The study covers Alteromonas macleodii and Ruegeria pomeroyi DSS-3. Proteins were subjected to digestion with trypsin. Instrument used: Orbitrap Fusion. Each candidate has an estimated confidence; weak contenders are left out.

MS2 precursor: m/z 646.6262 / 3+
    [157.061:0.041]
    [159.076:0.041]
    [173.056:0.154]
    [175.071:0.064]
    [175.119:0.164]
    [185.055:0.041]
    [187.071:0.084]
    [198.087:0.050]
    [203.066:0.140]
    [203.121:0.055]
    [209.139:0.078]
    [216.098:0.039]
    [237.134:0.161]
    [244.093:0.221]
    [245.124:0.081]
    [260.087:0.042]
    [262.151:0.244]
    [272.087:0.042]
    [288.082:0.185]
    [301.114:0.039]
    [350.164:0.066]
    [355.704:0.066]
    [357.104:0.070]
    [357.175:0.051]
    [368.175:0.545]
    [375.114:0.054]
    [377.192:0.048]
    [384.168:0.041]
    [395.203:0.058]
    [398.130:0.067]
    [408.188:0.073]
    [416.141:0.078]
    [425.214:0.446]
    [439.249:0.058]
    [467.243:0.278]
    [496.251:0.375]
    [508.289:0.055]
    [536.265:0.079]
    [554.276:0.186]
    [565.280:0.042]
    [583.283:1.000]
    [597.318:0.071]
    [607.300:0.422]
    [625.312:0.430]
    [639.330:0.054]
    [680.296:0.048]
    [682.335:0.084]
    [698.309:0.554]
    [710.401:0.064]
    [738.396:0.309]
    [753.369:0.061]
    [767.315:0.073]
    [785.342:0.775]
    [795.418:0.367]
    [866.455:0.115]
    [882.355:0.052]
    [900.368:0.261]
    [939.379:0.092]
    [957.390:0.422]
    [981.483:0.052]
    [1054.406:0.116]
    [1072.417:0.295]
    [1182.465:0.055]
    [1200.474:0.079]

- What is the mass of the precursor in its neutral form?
  That works out to 1936.857 Da: (m/z − 1.00728) × 3.

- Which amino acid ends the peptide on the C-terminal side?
  R, arginine.

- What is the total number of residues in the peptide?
  Number of residues: 19.

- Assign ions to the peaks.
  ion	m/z
internal SA	159.076
internal DG	173.056
internal DS-CO	175.071
y1	175.119
internal DS-H2O	185.055
internal AD	187.071
internal DS	203.066
a2	203.121
internal VH-CO	209.139
internal VH	237.134
internal GAD	244.093
y2-NH3	245.124
internal GDS	260.087
y2	262.151
internal DGD	288.082
internal GADG	301.114
b3-H2O	350.164
internal IGAD	357.175
b3	368.175
internal DGDS	375.114
y7-H2O²⁺	384.168
internal HVSA	395.203
y3-NH3	408.188
y3	425.214
a4	439.249
b4	467.243
y4	496.251
b5-H2O	536.265
b5	554.276
y5	583.283
a6	597.318
b6-H2O	607.300
b6	625.312
y6-H2O	680.296
y6	698.309
a7	710.401
b7	738.396
y7	785.342
b8	795.418
b9	866.455
y8-H2O	882.355
y8	900.368
y9-H2O	939.379
y9	957.390
b10	981.483
y10-H2O	1054.406
y10	1072.417
y12-H2O	1182.465
y12	1200.474

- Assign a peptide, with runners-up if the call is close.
  MVHVSAIGADGDSDSAYSR (confidence 99%)